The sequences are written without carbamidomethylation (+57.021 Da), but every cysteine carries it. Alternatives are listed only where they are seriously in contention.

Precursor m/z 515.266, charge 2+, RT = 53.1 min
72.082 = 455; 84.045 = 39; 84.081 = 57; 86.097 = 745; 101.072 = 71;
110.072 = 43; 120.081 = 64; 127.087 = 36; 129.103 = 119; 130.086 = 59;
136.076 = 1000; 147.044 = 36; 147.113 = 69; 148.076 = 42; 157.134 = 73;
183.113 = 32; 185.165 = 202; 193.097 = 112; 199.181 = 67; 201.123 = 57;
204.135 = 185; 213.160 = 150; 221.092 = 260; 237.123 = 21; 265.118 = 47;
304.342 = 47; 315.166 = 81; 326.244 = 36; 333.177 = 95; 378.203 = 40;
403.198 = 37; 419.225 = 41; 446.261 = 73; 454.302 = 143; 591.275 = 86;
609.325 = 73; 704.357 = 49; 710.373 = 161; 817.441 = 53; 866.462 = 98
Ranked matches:
  YGVTYLEGK, 99%
Elemental formula: C48H72N10O15
Backbone bonds with an ion: 8 of 8
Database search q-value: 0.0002
Order taken from the database: none
Annotated peaks:
  72.082 V immonium
  84.045 E-H2O immonium
  84.081 K-NH3 immonium
  86.097 L/I immonium
  129.103 y1-H2O
  130.086 y1-NH3
  136.076 Y immonium
  147.113 y1
  183.113 internal-VT-H2O
  193.097 a2
  201.123 internal-VT
  204.135 y2
  221.092 b2
  237.123 internal-TY-CO
  265.118 internal-TY
  315.166 y3-H2O
  333.177 y3
  378.203 internal-TYL
  403.198 b4-H2O
  446.261 y4
  609.325 y5
  710.373 y6
  866.462 y8

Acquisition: Digest: trypsin. For these measurements the instrument was Q Exactive.